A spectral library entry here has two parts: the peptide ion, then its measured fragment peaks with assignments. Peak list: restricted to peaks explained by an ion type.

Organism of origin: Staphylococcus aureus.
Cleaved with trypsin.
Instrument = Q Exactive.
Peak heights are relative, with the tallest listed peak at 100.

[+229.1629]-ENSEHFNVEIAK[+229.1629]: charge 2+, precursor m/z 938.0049
(110.072,10) "imm. H"
(230.170,100) "whole tag"
(331.218,13) "a(1)"
(359.213,19) "b(1)"
(376.276,62) "y(1)"
(445.261,9) "a(2)"
(447.313,42) "y(2)"
(473.256,13) "b(2)"
(532.292,9) "a(3)"
(560.288,14) "b(3)"
(560.397,27) "y(3)"
(661.335,19) "a(4)"
(689.331,45) "b(4)"
(689.438,24) "y(4)"
(788.507,13) "y(5)"
(798.394,14) "a(5)"
(826.389,38) "b(5)"
(885.525,4) "y(6)-NH3"
(902.552,22) "y(6)"
(945.459,4) "a(6)"
(973.457,17) "b(6)"
(1049.620,19) "y(7)"
(1087.501,30) "b(7)"
(1186.566,11) "b(8)"
(1186.676,11) "y(8)"
(1315.609,19) "b(9)"
(1428.698,7) "b(10)"
Match confidence: 99%

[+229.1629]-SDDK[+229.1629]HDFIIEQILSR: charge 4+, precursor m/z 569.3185
(101.072,2) "imm. Q"
(102.056,2) "imm. E"
(110.072,16) "imm. H"
(120.081,16) "imm. F"
(158.093,2) "y(1)-NH3"
(175.119,8) "y(1)"
(230.170,13) "whole tag"
(235.108,2) "int. DF-CO"
(240.099,2) "int. EQ-H2O"
(245.125,3) "y(2)-NH3"
(253.093,2) "int. HD"
(258.109,2) "int. EQ"
(262.151,3) "y(2)"
(263.103,2) "int. DF"
(371.192,3) "int. IEQ"
(375.235,7) "y(3)"
(432.228,3) "b(2)"
(472.923,3) "b(8)+++"
(484.280,2) "int. IIEQ"
(488.319,8) "y(4)"
(547.256,8) "b(3)"
(598.367,1) "y(5)-H2O"
(599.351,3) "y(5)-NH3"
(616.378,12) "y(5)"
(727.411,4) "y(6)-H2O"
(745.420,19) "y(6)"
(829.945,2) "b(10)++"
(858.504,16) "y(7)"
(904.514,20) "b(4)"
(971.589,3) "y(8)"
(1013.577,5) "a(5)"
(1041.573,15) "b(5)"
(1118.660,1) "y(9)"
(1138.595,2) "b(6)-H2O"
(1156.600,100) "b(6)"
(1275.673,19) "a(7)"
(1303.668,35) "b(7)"
(1370.752,2) "y(11)"
(1388.757,10) "a(8)"
(1416.752,8) "b(8)"
(1529.842,2) "b(9)"
Match confidence: 99%